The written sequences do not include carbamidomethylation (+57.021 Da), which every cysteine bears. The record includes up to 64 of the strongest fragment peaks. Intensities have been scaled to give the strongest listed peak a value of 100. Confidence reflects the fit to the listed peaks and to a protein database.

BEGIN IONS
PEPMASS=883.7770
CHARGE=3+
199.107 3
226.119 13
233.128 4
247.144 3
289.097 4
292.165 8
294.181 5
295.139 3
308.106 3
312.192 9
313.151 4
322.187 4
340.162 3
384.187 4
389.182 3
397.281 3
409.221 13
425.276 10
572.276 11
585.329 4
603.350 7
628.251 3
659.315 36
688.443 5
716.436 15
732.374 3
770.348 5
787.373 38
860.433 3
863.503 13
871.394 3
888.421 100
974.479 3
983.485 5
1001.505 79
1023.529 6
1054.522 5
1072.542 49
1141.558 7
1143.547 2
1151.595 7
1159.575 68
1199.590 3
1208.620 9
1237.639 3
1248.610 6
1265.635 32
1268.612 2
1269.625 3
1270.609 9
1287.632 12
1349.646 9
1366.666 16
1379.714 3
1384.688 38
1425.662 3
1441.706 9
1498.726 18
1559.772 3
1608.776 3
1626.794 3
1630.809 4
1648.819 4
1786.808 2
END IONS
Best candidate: KYPTLLFCQGGPQSALTQSYSFR, 99%
PTMs: only the fixed ones; Elemental formula: C120H181N31O35S; Theoretical neutral mass: 2648.3057 Da; Precursor error: +1.3 ppm; Intensity explained: 91%; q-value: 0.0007; Protein: Dipeptidyl aminopeptidase/acylaminoacyl peptidase (SAMN05444388_111135, A0A1M5THK4); Species: Flavobacterium johnsoniae; Precursor neutral mass: 2648.309 Da
Peak assignments:
199.11: int. PT
226.12: int. PQ
289.10: int. CQ
292.17: b2
294.18: int. PTL-H2O
295.14: int. PQS-H2O
308.11: int. FC
312.19: int. PTL
313.15: int. PQS
322.19: y2
340.16: int. QGGP
384.19: int. PQSA
409.22: y3
425.28: int. PTLL
603.35: b5
659.32: y5
688.44: a6
716.44: b6
732.37: int. PTLLFC
770.35: y6-NH3
787.37: y6
863.50: b7
871.39: y7-NH3
888.42: y7
1001.51: y8
1023.53: b8
1054.52: y9-H2O
1072.54: y9
1141.56: y10-H2O
1151.60: b9
1159.58: y10
1208.62: b10
1237.64: a11
1248.61: b11-NH3
1265.64: b11
1269.63: y11-H2O
1270.61: y11-NH3
1287.63: y11
1366.67: y12-H2O
1384.69: y12
1441.71: y13
1498.73: y14
1559.77: b14-H2O
1608.78: y15-H2O
1626.79: y15
1630.81: b15-H2O
1648.82: b15
1786.81: y16

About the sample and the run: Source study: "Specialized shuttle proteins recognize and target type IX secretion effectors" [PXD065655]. Biological source: Flavobacterium johnsoniae. Conditions of this sample: strain: CJ1827 (streptomycin-resistant derivative of ATCC 17061); material: cell lysate; medium: Casitone Yeast Extract (CYE); extract: anti-GFP co-immunoprecipitation after DSSO cross-linking. The protein sample was treated with trypsin for digestion. Data were collected on Q Exactive Plus. Note that fragments of known charge are reported as if singly charged.